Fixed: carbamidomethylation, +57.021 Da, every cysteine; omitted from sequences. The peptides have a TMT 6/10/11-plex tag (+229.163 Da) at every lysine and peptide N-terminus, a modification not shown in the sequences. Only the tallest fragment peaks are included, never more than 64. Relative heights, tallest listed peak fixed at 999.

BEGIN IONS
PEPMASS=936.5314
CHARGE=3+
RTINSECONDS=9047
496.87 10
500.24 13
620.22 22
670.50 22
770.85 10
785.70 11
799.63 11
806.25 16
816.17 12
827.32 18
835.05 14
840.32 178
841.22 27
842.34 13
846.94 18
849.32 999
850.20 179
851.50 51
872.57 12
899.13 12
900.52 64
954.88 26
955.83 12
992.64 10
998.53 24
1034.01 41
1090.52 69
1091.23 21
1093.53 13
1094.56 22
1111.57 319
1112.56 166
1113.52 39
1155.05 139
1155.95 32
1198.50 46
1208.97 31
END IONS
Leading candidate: ALAPLLLAFVTKPNSALESCSF 99%
Chemical formula: C124[13C]8H213N27[15N]2O35S
Calculated monoisotopic mass: 2806.5709 Da
Error: +0.5 ppm
Explained intensity: 77%
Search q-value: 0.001
Protein's organism: Homo sapiens
Measured neutral mass: 2806.572 Da
Cleavage: one end was not made by the enzyme
Annotation:
670.50  b11^2
840.32  b12-H2O^2
849.32  b12^2
900.52  y8
954.88  b14^2
1034.01  b16^2
1090.52  b17^2
1094.56  y10-NH3
1111.57  y10
1112.56  y10 iso1
1155.05  b18^2
1198.50  b19^2

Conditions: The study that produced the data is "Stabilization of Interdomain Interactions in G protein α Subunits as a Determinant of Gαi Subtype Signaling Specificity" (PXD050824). The analysed material came from Homo sapiens. Cleaved with trypsin. Instrument: Orbitrap Fusion; fragmentation: CID. Fragment masses are of low resolution, good to about 0.5 m/z.